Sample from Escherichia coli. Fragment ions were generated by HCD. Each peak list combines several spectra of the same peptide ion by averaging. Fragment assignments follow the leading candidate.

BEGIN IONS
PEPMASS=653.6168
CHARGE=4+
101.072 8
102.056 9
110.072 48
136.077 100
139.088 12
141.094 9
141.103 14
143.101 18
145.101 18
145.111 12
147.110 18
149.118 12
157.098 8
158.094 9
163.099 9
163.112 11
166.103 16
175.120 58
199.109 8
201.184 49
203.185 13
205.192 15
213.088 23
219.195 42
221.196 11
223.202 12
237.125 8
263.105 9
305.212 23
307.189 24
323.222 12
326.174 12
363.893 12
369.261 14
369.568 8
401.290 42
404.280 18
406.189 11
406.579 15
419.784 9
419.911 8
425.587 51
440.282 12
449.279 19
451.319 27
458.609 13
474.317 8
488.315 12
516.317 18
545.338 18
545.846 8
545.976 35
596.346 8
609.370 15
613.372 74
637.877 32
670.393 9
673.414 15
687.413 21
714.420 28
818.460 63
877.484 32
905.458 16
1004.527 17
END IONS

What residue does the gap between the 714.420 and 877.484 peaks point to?
The peaks are 163.064 apart, matching tyrosine (Y) with residue mass 163.063.

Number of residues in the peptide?
Residue count: 17.

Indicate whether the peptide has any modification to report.
Yep: an iTRAQ 8-plex tag on the N-terminus and an iTRAQ 8-plex tag on K1.

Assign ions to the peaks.
175.12 is y1 | 401.29 is y3 | 516.32 is y4 | 613.37 is y5 | 307.19 is y5++ | 714.42 is y6 | 877.48 is y7 | 369.26 is b1++ | 419.78 is b2++ | 488.32 is b3++ | 545.34 is b4++ | 363.89 is b4+++ | 609.37 is b5++ | 406.58 is b5+++ | 637.88 is b6++ | 425.59 is b6+++ | 687.41 is b7++ | 458.61 is b7+++ | 818.46 is b9++ | 545.98 is b9+++ | 158.09 is y1-NH3 | 596.35 is y5-NH3 | 157.10 is GV internal | 199.11 is TP internal | 213.09 is PD internal | 263.11 is FD internal | 326.17 is PDI internal | 101.07 is imm. Q | 110.07 is imm. H | 136.08 is imm. Y | 305.21 is tag ion | 545.85 is b4++ isotope

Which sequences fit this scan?
[+304.2054]-K[+304.2054]THNQGVFDVYTPDILR (prob. 0.99)

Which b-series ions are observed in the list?
b1, b2, b3, b4, b5, b6, b7 and b9.